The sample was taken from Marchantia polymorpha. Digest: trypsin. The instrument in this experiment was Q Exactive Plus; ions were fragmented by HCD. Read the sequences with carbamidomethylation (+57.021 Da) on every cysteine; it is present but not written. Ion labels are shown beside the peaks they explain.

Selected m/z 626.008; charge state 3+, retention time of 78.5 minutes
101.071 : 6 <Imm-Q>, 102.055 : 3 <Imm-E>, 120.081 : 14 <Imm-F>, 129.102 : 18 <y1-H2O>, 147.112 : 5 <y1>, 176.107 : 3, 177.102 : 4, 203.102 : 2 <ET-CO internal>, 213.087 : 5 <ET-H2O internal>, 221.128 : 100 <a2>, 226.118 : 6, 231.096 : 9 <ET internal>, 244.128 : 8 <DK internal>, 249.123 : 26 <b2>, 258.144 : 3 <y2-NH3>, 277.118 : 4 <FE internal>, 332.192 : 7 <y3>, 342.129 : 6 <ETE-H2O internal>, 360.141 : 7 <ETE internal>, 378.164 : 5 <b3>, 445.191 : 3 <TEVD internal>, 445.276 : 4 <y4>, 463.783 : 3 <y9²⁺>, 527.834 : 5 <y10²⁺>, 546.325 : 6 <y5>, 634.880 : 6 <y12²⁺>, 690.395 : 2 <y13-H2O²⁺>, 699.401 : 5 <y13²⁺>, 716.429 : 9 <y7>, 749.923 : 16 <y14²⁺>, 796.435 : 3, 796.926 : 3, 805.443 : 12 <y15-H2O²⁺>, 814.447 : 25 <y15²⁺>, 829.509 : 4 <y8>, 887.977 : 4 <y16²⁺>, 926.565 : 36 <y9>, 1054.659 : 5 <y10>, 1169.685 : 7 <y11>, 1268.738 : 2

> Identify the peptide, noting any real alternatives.
1. TFETEVDKPLGLTLGQK (secure, 99%)

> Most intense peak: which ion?
That's a2 at m/z 221.128, in other words the first 2 residues (TF), charge 1+, minus CO.

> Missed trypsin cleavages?
No site was missed.